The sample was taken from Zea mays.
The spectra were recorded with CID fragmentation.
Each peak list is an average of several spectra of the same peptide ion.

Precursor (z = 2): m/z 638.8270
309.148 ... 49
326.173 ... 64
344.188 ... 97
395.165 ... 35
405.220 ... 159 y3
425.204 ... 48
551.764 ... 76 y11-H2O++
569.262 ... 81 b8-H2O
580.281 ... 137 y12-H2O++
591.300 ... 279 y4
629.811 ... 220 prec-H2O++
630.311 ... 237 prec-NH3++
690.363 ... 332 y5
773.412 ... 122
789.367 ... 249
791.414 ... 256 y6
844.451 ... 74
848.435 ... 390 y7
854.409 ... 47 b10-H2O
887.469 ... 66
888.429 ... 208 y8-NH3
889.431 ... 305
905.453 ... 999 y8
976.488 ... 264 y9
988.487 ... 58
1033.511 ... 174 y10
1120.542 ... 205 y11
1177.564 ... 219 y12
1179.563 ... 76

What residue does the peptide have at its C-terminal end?
R, arginine.

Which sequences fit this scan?
VGSGAGGTVWMVR (firm)

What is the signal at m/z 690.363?
The peak at m/z 690.363 is assigned to y5, which represents the last 5 residues (VWMVR), charge 1+.

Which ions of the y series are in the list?
y3, y4, y5, y6, y7, y8, y9, y10, y11 and y12.